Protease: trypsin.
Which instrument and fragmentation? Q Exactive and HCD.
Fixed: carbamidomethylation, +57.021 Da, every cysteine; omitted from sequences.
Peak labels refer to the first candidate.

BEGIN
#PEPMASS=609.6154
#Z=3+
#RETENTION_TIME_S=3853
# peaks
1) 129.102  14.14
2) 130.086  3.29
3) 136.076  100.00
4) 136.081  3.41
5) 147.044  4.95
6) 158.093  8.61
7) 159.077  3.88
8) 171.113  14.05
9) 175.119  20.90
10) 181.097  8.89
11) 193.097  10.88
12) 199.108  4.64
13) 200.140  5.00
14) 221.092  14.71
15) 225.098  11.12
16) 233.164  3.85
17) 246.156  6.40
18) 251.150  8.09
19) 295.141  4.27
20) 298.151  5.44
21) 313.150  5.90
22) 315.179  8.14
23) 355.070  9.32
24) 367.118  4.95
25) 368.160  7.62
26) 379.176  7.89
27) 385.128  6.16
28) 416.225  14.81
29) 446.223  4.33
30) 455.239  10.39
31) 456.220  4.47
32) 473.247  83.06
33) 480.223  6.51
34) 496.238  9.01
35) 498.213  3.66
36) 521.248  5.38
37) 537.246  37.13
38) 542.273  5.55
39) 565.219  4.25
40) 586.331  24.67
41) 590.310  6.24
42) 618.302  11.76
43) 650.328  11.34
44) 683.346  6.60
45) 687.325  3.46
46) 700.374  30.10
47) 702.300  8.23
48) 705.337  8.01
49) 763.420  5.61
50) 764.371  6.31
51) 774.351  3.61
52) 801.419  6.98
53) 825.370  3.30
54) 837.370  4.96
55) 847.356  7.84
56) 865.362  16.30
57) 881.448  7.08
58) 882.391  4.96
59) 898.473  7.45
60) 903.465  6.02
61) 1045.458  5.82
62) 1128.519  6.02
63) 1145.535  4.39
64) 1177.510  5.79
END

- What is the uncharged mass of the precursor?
  Subtract 1.00728 from the m/z and multiply the result by 3: 1825.824 Da.

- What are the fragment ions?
  175.119 y1
379.176 y3
480.223 y4
537.246 y5
650.328 y6
764.371 y7
221.092 b2
368.160 b3
618.302 b5
705.337 b6
865.362 b7
1177.510 b10
158.093 y1-17
315.179 y3-64
416.225 y4-64
473.247 y5-64
586.331 y6-64
700.374 y7-64
801.419 y8-64
898.473 y9-64
1145.535 y11-64
687.325 b6-18
847.356 b7-18
1045.458 b9-18
193.097 a2
590.310 a5
837.370 a7
159.077 internal-GT
171.113 internal-LG
181.097 internal-PT-18
199.108 internal-PT
225.098 internal-HS
251.150 internal-IH
295.141 internal-PTN-18
313.150 internal-PTN
367.118 internal-HSC-18
385.128 internal-HSC
455.239 internal-GFIH
498.213 internal-IHSC
136.076 imm(Y)

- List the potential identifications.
  YGFIHSCPTNLGTGM(+15.99)R
Confidence: 0.95
Competing matches: none

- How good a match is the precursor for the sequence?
  Theoretical m/z 609.6153; mass error +0.2 ppm.

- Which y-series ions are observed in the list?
  y1, y3, y4, y5, y6 and y7.

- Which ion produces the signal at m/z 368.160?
  Peak m/z 368.160 -> b3: the first 3 residues (YGF), charge 1+.